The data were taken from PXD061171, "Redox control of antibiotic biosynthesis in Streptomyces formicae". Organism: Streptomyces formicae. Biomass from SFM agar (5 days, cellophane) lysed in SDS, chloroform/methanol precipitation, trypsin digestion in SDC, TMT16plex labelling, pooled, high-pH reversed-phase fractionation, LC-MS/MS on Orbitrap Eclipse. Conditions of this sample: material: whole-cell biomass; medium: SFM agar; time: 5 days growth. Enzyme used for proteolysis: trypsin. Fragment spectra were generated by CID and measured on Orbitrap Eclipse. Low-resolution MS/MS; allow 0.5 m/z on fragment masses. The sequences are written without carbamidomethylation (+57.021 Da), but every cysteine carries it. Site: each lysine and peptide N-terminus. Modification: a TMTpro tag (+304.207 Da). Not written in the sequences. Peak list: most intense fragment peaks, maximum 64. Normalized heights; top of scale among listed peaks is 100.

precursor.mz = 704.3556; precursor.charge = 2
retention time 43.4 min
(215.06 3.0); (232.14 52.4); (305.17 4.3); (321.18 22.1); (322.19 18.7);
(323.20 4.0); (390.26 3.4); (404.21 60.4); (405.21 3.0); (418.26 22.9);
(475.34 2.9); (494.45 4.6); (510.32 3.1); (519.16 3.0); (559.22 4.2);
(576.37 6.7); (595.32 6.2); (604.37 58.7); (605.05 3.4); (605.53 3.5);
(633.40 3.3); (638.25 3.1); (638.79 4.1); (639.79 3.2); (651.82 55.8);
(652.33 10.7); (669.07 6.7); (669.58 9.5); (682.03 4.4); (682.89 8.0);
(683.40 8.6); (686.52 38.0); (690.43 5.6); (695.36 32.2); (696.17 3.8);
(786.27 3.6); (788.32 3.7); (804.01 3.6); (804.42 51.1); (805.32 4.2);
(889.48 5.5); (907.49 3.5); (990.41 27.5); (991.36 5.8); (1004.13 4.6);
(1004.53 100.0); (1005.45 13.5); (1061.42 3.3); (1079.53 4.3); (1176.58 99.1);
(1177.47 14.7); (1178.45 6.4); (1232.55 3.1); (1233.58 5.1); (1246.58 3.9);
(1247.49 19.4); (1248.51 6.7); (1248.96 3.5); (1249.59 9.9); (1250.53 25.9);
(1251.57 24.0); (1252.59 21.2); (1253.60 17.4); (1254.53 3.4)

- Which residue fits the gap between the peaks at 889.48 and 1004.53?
  Measured gap 115.05 versus residue mass 115.03: a match to aspartate (D).

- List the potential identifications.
  LGEPSTDGDGR (confident, 99%)

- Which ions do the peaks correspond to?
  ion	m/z
y2-NH3	215.06
y2	232.14
a1	390.26
y4	404.21
y4 isotope	405.21
b1	418.26
b2	475.34
y5	519.16
a3	576.37
b3	604.37
b4-H2O	683.40
precursor-H2O^2+	695.36
y8-H2O	786.27
b5	788.32
y8	804.42
y8 isotope	805.32
b6	889.48
y10	990.41
y10 isotope	991.36
b7	1004.53
b7 isotope	1005.45
b8	1061.42
b9	1176.58
b9 isotope	1177.47
b10	1233.58

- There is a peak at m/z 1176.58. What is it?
  The m/z 1176.58 peak is b9, meaning the first 9 residues (LGEPSTDGD), charge 1+.

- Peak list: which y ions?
  y2, y4, y5, y8 and y10.